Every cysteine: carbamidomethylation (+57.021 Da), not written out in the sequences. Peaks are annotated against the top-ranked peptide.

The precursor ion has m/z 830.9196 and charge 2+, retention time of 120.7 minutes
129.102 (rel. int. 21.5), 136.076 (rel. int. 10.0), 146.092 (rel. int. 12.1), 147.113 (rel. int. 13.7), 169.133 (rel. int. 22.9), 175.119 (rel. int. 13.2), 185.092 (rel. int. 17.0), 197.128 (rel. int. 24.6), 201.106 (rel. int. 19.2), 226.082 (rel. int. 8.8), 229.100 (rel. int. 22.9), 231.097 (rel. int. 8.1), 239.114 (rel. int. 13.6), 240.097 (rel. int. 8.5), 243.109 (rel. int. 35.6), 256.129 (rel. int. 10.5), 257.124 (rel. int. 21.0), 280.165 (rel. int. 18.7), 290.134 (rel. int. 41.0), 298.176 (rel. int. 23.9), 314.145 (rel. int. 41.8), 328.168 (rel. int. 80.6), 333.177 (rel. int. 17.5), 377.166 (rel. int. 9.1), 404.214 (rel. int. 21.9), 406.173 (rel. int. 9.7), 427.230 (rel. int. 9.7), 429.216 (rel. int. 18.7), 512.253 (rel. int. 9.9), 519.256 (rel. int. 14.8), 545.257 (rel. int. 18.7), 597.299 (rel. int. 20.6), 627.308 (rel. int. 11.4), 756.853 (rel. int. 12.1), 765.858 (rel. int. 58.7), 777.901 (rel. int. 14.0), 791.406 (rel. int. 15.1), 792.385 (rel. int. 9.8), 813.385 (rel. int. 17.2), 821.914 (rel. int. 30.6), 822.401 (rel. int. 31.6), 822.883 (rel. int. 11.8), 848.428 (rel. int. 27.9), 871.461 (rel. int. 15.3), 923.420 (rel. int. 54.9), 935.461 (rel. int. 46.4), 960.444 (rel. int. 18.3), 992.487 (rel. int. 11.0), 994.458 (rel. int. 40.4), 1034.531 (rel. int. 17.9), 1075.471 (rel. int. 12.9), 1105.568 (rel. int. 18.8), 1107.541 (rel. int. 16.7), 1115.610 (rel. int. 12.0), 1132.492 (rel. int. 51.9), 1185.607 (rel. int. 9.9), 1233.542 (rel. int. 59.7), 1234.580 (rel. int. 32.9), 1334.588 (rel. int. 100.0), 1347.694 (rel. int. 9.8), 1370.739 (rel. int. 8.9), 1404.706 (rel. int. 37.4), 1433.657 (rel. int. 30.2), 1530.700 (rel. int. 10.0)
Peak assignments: 175.119 (y1 +R), 791.406 (y7), 848.428 (y8 +G), 935.461 (y9 +S), 1034.531 (y10 +V), 1105.568 (y11 +A), 1347.694 (y13 +LE), 243.109 (b2 +NQ), 314.145 (b3 +A), 427.230 (b4 +L), 627.308 (b6 +EA), 871.461 (y9-CH4SO), 226.082 (b2-NH3), 821.914 (prec-H2O 2+), 822.401 (prec-NH3 2+)
Peptide: NQALEAVSGPSM[Oxidation]TLAR (secure, 99%)
Modifications: oxidation on M12
Elemental formula: C68H117N21O25S
Theoretical neutral mass: 1659.8250 Da
Explained intensity: 22%
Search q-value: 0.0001

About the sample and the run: The peptides come from proteins digested with trypsin. Acquired on Q Exactive with HCD.